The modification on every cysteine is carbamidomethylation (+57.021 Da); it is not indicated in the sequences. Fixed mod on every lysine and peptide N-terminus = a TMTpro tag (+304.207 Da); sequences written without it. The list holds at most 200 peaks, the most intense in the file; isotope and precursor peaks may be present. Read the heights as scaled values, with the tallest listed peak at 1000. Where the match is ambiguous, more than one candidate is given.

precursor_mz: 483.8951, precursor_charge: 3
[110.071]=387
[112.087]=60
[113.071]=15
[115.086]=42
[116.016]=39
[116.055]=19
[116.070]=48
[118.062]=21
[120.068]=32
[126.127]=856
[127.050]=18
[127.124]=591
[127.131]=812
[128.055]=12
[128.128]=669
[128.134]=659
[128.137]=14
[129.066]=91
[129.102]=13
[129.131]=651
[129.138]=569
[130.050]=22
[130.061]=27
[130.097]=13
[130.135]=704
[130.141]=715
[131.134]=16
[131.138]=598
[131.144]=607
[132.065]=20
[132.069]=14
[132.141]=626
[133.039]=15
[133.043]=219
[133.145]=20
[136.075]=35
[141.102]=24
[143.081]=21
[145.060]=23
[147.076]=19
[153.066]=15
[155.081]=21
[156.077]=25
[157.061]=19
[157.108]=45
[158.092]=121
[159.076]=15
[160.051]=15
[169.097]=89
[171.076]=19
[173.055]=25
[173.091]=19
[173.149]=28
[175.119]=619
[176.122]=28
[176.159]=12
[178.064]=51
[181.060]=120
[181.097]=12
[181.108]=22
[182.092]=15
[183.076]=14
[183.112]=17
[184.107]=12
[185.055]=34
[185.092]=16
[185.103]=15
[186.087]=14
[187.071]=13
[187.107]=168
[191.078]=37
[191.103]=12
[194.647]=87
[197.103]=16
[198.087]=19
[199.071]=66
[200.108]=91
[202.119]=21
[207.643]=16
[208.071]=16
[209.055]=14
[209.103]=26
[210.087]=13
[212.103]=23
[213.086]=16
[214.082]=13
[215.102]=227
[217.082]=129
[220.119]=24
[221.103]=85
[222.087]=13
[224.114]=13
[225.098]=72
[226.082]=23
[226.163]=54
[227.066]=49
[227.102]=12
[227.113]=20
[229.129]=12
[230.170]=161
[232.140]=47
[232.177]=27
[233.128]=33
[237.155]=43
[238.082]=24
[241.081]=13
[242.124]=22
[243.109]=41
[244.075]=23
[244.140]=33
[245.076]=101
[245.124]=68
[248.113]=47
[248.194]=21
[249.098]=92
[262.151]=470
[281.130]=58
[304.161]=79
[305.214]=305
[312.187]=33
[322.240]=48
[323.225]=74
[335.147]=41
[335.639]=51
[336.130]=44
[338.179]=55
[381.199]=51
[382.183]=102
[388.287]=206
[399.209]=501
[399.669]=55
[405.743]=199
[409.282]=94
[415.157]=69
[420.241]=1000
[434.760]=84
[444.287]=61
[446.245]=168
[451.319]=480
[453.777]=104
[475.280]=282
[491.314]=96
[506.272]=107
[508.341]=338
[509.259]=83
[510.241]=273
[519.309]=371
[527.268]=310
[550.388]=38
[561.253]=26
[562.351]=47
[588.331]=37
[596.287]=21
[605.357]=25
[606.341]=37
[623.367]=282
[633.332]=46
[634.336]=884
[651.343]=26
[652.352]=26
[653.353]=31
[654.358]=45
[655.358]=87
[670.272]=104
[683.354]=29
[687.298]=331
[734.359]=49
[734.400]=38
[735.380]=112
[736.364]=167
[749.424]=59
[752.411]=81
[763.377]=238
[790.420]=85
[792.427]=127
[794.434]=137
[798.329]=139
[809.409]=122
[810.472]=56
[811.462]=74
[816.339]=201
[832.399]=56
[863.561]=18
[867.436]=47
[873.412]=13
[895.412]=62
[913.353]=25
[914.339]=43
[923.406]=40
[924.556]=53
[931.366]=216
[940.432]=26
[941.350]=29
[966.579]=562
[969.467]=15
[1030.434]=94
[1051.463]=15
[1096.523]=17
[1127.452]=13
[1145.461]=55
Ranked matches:
#1 DVDECQHSR (0.99)
PTMs: only the fixed ones | Theoretical neutral mass: 1448.6639 Da | Mass error: -0.3 ppm | Share of listed intensity explained: 69% | Bonds covered: 8 of 8 | Precursor neutral mass: 1448.663 Da
Marked peaks:
imm(H): 110.071
imm(R-17): 112.087
reporter: 126.127
reporter: 127.124
reporter: 127.131
reporter: 128.128
reporter: 128.134
reporter: 128.137
reporter: 129.131
reporter: 129.138
reporter: 130.135
reporter: 130.141
reporter: 131.134
reporter: 131.138
reporter: 131.144
reporter: 132.141
imm(C(cam)): 133.043
reporter: 133.145
y1-18: 157.108
y1-17: 158.092
y1: 175.119
y1 iso1: 176.122
int VD-28: 187.107
y3-18(2+): 191.103
int HS-28: 197.103
y3(2+): 200.108
int VD: 215.102
int DE-28: 217.082
int HS: 225.098
int DE-18: 227.066
y2-18: 244.140
int DE: 245.076
y2-17: 245.124
y2: 262.151
whole tag: 305.214
y5-18(2+): 335.147
y5-17(2+): 335.639
y3-18: 381.199
y3-17: 382.183
y3: 399.209
y6-18(2+): 399.669
b1: 420.241
a2: 491.314
y4-18: 509.259
y4-17: 510.241
b2: 519.309
y4: 527.268
a3: 606.341
b3: 634.336
y5-17: 670.272
y5: 687.298
a4: 735.380
b4: 763.377
y6-18: 798.329
y6: 816.339
a5: 895.412
y7-18: 913.353
y7-17: 914.339
b5: 923.406
y7: 931.366
y8: 1030.434
b6: 1051.463

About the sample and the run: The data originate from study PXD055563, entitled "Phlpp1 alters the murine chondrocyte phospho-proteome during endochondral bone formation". The origin of the sample is Mus musculus. Experimental condition: material: chondrocytes; extract: total protein (unenriched); fraction: 03. Cleaved with trypsin. The experiment used Orbitrap Fusion Lumos as its mass spectrometer.